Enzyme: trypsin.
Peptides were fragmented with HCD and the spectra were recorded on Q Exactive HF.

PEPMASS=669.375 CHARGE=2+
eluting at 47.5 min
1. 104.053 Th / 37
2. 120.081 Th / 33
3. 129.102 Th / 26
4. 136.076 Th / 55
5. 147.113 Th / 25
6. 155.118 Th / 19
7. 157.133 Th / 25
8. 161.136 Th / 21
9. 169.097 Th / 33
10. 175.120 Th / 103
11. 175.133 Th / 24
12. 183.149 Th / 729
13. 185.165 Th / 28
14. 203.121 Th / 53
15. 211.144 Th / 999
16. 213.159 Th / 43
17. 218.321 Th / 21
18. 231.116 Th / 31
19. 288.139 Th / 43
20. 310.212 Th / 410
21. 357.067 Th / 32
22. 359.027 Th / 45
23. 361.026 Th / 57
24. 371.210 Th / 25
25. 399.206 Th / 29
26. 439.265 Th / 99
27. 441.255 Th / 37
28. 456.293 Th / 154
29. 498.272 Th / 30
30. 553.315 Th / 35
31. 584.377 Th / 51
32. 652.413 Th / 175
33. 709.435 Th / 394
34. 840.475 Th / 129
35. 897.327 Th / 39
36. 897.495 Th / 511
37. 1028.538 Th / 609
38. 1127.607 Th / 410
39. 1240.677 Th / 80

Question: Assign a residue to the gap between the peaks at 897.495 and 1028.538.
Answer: The observed gap, 131.043, agrees with the residue mass of methionine (M), 131.040.

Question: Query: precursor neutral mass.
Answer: 1336.735 Da [(m/z − 1.00728) × 2].

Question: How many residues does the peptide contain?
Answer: Number of residues: 13.

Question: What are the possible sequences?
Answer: PLVMGMGPVPAIR (firm)

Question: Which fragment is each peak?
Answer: 175.120 = y1, 456.293 = y4, 652.413 = y6, 709.435 = y7, 840.475 = y8, 897.495 = y9, 1028.538 = y10, 1127.607 = y11, 211.144 = b2, 310.212 = b3, 441.255 = b4, 498.272 = b5, 439.265 = y4-17, 183.149 = a2, 169.097 = PA internal, 185.165 = LV-28 internal, 203.121 = VM-28 internal, 213.159 = LV internal, 231.116 = VM internal, 288.139 = VMG internal, 104.053 = imm M

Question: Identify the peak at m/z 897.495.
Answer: The m/z 897.495 peak is y9, meaning the last 9 residues (GMGPVPAIR), charge 1+.

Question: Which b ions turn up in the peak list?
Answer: b2, b3, b4 and b5.

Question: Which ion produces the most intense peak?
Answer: The annotation at m/z 211.144 is b2, which stands for the first 2 residues (PL), charge 1+.

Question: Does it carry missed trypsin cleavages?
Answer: It has none.